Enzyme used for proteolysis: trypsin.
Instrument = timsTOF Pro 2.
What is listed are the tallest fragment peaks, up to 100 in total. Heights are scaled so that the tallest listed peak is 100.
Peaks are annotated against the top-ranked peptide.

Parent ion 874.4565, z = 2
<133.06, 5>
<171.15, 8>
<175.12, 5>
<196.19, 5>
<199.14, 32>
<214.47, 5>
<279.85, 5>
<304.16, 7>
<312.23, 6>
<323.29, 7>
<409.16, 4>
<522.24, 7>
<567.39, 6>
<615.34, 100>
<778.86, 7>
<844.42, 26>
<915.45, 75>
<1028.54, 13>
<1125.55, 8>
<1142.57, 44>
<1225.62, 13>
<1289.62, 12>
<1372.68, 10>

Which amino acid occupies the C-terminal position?
Arginine, written R.

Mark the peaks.
mz,ion
175.12,y1 +R
304.16,y2 +E
615.34,y5 +PTI
844.42,y7 +ND
915.45,y8 +A
1028.54,y9 +L
1142.57,y10 +N
1289.62,y11 +M[+15.9949]
199.14,b2 +VV
312.23,b3 +L
1125.55,y10-NH3
1225.62,y11-CH4SO
1372.68,y12-CH4SO
171.15,a2
522.24,internal LFM[+15.9949]N

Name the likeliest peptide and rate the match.
VVLFM[+15.9949]NLANDPTIER
Reliability: near certain, 99%
Also possible: none close

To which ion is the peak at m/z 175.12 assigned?
m/z 175.12 is due to y1, that is, the last residue (R), charge 1+.